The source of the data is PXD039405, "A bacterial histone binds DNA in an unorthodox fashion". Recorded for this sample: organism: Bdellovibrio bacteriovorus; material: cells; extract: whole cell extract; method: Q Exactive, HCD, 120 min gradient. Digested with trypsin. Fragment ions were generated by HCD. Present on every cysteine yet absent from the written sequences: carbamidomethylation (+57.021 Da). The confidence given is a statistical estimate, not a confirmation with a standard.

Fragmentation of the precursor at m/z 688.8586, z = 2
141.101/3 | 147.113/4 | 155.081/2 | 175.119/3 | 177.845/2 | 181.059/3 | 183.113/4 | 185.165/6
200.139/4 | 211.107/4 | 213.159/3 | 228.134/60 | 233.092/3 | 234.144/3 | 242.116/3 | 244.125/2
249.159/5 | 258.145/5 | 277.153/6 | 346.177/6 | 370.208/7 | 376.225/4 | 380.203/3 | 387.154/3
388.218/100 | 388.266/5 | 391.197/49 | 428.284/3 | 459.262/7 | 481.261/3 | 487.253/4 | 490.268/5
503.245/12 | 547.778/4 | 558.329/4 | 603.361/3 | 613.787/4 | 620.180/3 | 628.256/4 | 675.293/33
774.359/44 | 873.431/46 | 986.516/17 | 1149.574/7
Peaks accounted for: y1 +K (147.113); y2 +S (234.144); y4 +PG (388.218); y5 +D (503.245); y7 +GD (675.293); y8 +V (774.359); y9 +V (873.431); y10 +L (986.516); y11 +Y (1149.574); b2 +LN (228.134); b3 +Y (391.197); y4-H2O (370.208); b2-NH3 (211.107); b4-NH3 (487.253); a2 (200.139); int(PG) (155.081); int(LV-CO) (185.165); int(LV) (213.159); int(YL-CO) (249.159); int(YL) (277.153); int(YLV) (376.225); int(NYLV) (490.268)
First choice: LNYLVVGDDPGSK
Confidence: very strong
Modified residues: none; Formula: C61H97N15O21; Calculated monoisotopic mass: 1375.6983 Da; Precursor error: +3.1 ppm; Matched intensity: 84%; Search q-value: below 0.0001; Source protein: DNA ligase (ligA, Q6MRL9); Order taken from the database: L1-N2, G7-D8, P10-G11